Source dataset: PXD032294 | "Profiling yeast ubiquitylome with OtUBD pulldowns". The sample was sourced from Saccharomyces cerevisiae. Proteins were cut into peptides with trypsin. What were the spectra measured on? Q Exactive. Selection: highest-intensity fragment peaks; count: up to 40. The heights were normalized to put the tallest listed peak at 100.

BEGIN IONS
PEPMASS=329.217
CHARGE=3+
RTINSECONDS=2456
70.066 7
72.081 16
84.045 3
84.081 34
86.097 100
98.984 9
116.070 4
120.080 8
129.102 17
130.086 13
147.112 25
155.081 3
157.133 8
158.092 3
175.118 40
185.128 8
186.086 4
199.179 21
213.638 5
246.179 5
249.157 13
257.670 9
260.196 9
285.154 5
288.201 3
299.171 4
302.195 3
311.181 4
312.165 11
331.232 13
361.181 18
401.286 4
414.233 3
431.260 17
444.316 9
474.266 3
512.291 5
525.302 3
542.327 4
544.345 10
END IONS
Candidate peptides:
* KKDVALAIK [99%]
Modified residues: none; Chemical formula: C45H84N12O12; Bonds covered: 5 of 8; Source protein: Alpha-1,3/1,6-mannosyltransferase ALG2 (ALG2, P43636); Residues: 229-237; Protein's organism: Saccharomyces cerevisiae
Explained peaks:
86.097  Imm-L/I
84.081  Imm-K-NH3
147.112  y1
129.102  b2++
72.081  Imm-V
130.086  y1-NH3
331.232  y3
444.316  y4
260.196  y2
157.133  internal AL-CO
185.128  internal AL
542.327  b5
414.233  internal KDVA
525.302  b5-NH3